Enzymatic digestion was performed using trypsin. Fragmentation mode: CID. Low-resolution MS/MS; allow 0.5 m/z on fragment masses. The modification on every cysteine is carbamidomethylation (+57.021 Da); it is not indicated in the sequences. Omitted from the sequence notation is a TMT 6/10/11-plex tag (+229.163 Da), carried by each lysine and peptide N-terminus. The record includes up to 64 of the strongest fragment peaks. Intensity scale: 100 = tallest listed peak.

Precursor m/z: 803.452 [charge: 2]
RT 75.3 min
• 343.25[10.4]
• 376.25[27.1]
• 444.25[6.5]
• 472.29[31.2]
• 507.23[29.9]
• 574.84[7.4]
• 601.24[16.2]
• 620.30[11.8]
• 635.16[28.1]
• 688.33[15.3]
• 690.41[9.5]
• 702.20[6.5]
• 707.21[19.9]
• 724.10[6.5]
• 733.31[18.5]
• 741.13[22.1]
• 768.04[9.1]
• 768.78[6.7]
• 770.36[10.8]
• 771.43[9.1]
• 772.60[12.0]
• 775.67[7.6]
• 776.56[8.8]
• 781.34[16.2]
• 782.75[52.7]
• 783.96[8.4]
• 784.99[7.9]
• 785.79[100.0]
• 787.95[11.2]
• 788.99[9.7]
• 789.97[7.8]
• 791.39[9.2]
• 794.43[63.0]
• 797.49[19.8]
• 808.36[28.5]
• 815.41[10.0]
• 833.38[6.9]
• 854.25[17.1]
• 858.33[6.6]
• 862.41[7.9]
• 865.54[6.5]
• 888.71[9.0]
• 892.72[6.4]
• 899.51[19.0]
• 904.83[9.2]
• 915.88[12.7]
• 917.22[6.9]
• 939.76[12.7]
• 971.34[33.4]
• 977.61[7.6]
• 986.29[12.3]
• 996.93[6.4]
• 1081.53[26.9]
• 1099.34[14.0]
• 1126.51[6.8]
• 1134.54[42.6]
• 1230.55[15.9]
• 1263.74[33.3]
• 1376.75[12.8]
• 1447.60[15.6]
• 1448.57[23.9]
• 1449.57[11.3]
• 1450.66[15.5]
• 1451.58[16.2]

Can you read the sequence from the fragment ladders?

The 2+ precursor at m/z 803.452 corresponds to a neutral mass of 1604.889 Da.

With water plus a proton (19.018) as the starting point, the y ladder from the C-terminus reads:
y1 376.25: +357.23 = K(+229.16)
y2 507.23: +130.98 = M
y3 620.30: +113.07 = L/I
y4 707.21: +86.91 = S
y5 808.36: +101.15 = T
y6 971.34: +162.98 = Y
y7 1134.54: +163.20 = Y
y8 1263.74: +129.20 = E
Remainder from the last y ion to MH+: 342.16 = L/I with the terminal +229.16

The b ions, taken from the N-terminus, build up from a proton (1.007):
b1 343.25: +342.24 = L/I with the terminal +229.16
b2 472.29: +129.04 = E
b3 635.16: +162.87 = Y
b5 899.51: +264.35 = a gap that could be T + Y
b6 986.29: +86.78 = S
b7 1099.34: +113.05 = L/I
b8 1230.55: +131.21 = M
Delta (MH+ - H2O - last b): 357.34 = K(+229.16)

The peptide LEYYTSIMK is the match, with a theoretical mass of 1604.889 Da. Caveat: nothing in these steps tells L from I.

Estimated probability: 0.99
Fragment matches: b1 343.25, y1 376.25, a2 444.25, b2 472.29, y2 507.23, y3 620.30, b3 635.16, y4-NH3 690.41, y4 707.21, y5-NH3 791.39, precursor-H2O++ 794.43, y5 808.36, b5 899.51, y6 971.34, b6 986.29, b7-H2O 1081.53, b7 1099.34, y7 1134.54, b8 1230.55, y8 1263.74